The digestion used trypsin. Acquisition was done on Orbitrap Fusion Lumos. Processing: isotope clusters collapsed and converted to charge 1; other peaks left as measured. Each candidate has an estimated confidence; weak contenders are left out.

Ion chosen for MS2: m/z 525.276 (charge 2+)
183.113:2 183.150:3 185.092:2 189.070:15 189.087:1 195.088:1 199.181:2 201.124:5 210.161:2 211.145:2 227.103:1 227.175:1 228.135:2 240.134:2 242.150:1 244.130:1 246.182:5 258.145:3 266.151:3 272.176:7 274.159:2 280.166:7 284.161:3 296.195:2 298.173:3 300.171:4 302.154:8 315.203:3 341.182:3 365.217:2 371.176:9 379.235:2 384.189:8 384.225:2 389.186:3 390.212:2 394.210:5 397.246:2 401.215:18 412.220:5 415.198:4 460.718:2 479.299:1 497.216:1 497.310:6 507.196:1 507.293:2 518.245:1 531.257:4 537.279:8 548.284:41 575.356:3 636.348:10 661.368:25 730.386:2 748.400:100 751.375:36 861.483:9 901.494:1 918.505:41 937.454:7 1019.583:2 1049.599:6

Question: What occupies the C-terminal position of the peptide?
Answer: Arginine [R].

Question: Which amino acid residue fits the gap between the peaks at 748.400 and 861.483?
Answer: For a gap of 113.083, the match is leucine or isoleucine (L/I), with residue mass 113.084.

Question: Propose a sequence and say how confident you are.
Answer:
#1 MGISIFPER, 0.99

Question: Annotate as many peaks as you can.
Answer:
- 748.400: y6
- 918.505: y8
- 548.284: y4
- 661.368: y5
- 401.215: y3
- 189.070: b2
- 371.176: b4-18
- 861.483: y7
- 384.189: y3-17
- 302.154: b3
- 201.124: internal IS
- 531.257: y4-17
- 389.186: b4
- 258.145: internal GIS
- 730.386: y6-18
- 240.134: internal GIS-18
- 274.159: a3
- 183.113: internal IS-18
- 227.103: internal PE